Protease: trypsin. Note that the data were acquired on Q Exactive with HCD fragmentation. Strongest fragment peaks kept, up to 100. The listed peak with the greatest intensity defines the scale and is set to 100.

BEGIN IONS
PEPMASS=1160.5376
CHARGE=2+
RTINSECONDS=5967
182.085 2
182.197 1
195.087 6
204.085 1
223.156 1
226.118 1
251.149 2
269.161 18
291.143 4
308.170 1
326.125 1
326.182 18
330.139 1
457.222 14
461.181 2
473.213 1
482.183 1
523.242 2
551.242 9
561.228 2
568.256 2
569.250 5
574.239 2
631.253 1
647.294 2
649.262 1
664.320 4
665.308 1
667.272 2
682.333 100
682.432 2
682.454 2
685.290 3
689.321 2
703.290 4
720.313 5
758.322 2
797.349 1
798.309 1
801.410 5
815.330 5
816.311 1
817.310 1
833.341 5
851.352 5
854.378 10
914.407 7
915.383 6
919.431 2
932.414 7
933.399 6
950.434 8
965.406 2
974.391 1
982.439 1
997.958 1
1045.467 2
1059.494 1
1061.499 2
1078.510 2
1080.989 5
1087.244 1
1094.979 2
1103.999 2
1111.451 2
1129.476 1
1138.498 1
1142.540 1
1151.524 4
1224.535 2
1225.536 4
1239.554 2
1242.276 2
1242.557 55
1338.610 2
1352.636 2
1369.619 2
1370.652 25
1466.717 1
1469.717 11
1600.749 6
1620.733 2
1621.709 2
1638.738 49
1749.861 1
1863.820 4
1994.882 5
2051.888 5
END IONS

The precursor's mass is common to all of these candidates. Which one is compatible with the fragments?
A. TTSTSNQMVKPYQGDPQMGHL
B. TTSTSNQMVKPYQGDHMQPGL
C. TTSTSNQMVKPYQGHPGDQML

Choice A (TTSTSNQMVKPYQGDPQMGHL). Number of matched b and y ions: 25 for A, 17 for B and 15 for C.

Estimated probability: 99%
Fragment assignments: 682.333 [y6], 1242.557 [y11], 1638.738 [b15], 1370.652 [y12], 326.182 [y3], 269.161 [y2], 457.222 [y4], 1469.717 [y13], 854.378 [y8], 551.242 [internal PQMGH], 950.434 [b9], 932.414 [b17^2], 1600.749 [y14], 195.087 [internal GH], 933.399 [b9-NH3], 720.313 [b7], 851.352 [b8], 2051.888 [b19], 833.341 [b8-H2O], 1994.882 [b18], 1151.524 [parent-H2O^2], 1863.820 [b17], 703.290 [b7-NH3], 1225.536 [y11-NH3], 1094.979 [b20^2], 1078.510 [b10], 1224.535 [y11-H2O], 251.149 [y2-H2O], 1621.709 [b15-NH3], 561.228 [internal PYQGD], 1352.636 [y12-H2O], 1620.733 [b15-H2O], 568.256 [y5-NH3], 965.406 [y9-NH3], 1338.610 [b12], 574.239 [b6-H2O], 1061.499 [b10-NH3], 461.181 [internal SNQM], 797.349 [y7], 1059.494 [y19^2], 308.170 [y3-H2O], 665.308 [y6-NH3], 1466.717 [b13], 473.213 [internal NQMV], 326.125 [internal MGH], 330.139 [internal SNQ], 982.439 [y9], 997.958 [b18^2], 226.118 [internal PQ]